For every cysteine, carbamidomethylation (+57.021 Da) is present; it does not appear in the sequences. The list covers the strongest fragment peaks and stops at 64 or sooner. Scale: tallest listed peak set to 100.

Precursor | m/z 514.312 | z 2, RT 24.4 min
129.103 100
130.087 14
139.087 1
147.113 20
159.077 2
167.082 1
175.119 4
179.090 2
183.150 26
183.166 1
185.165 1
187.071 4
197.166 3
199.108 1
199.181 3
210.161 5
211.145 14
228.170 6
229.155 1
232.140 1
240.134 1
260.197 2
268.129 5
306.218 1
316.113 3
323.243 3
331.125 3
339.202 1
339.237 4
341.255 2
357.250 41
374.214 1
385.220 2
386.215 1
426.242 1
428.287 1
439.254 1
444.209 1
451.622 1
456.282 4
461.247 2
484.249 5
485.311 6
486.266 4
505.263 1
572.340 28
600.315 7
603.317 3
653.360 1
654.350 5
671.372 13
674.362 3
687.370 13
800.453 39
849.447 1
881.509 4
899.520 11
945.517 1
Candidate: KVLDSGAPIK
Certainty: firm, 99%
Molecular formula: C46H82N12O14; Monoisotopic mass: 1026.6073 Da; Intensity explained: 77%; Bond coverage: 9 of 9; Protein's organism: Homo sapiens; Observed mass: 1026.609 Da; Order not fixed by the main ion series: none
Fragment annotation: 147.113 = y1+ +K; 260.197 = y2+ +I; 357.250 = y3+ +P; 428.287 = y4+ +A; 485.311 = y5+ +G; 572.340 = y6+ +S; 687.370 = y7+ +D; 800.453 = y8+ +L; 899.520 = y9+ +V; 228.170 = b2+ +KV; 341.255 = b3+ +L; 456.282 = b4+ +D; 671.372 = b7+ +SGA; 881.509 = b9+ +PI; 129.103 = y1-H2O+; 130.087 = y1-NH3+; 339.237 = y3-H2O+; 210.161 = b2-H2O+; 211.145 = b2-NH3+; 323.243 = b3-H2O+; 439.254 = b4-NH3+; 653.360 = b7-H2O+; 654.350 = b7-NH3+; 331.125 = internal DSGA; 339.202 = internal GAPI

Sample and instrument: The origin of the sample is Homo sapiens. How were the ions fragmented? By HCD.